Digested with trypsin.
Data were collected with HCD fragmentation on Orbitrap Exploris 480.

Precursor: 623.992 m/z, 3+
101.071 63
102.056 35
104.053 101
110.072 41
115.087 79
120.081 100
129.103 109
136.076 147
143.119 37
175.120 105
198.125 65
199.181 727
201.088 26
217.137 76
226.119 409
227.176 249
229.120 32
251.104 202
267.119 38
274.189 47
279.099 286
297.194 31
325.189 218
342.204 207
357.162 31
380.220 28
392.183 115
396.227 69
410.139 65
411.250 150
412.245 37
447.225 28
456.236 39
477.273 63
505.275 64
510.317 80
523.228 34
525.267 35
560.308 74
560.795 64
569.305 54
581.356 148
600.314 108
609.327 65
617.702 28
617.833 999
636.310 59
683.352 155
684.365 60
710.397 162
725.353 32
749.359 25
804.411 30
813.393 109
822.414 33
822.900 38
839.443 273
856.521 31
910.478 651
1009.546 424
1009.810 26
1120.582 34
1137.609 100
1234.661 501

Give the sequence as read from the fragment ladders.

The precursor ion at m/z 623.992 carries charge 3+, so its neutral mass is 1868.954 Da.

Start at 19.018 (water plus a proton) and follow the y series from the C-terminus:
y1 175.120: +156.102 = R
y2 274.189: +99.069 = V
y3 411.250: +137.061 = H
y4 510.317: +99.067 = V
y5 581.356: +71.039 = A
y6 710.397: +129.041 = E
y7 839.443: +129.046 = E
y8 910.478: +71.035 = A
y9 1009.546: +99.068 = V
y10 1137.609: +128.063 = Q
y11 1234.661: +97.052 = P
Remaining mass between the last y ion and MH+: 635.30 = an unresolved gap

b fragments, read from the N-terminus, starting with one proton (1.007):
b2 227.176: +226.169 = perhaps L/I + L/I
b3 342.204: +115.028 = D
b5 636.310: +294.106 = possibly F + M(+15.99), or M + Y

The steps fix (226.169 Da)D(294.106 Da)PQVAEEAVHVR, where a mass stands for residues that they leave open.

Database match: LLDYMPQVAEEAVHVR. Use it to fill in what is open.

- LL: calculated 226.168, observed 226.169
- YM: calculated 294.104, observed 294.106
Total: 1868.945 Da calculated, 1868.954 Da from the precursor.

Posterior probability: 99%
Ion assignments: 101.07 immonium Q; 102.06 immonium E; 104.05 immonium M; 110.07 immonium H; 136.08 immonium Y; 175.12 y1; 198.13 PQ-CO internal; 199.18 a2; 201.09 AE internal; 226.12 PQ internal; 227.18 b2; 229.12 LD internal; 251.10 DY-CO internal; 274.19 y2; 279.10 DY internal; 325.19 PQV internal; 342.20 b3; 357.16 MPQ internal; 392.18 LDY internal; 396.23 PQVA internal; 410.14 DYM internal; 411.25 y3; 447.23 y8-NH3++; 510.32 y4; 523.23 LDYM internal; 525.27 PQVAE internal; 560.80 y10-NH3++; 569.31 y10++; 581.36 y5; 609.33 y11-NH3++; 617.83 y11++; 636.31 b5; 683.35 y12++; 710.40 y6; 813.39 y14-H2O++; 822.41 y7-NH3; 839.44 y7; 910.48 y8; 1009.55 y9; 1120.58 y10-NH3; 1137.61 y10; 1234.66 y11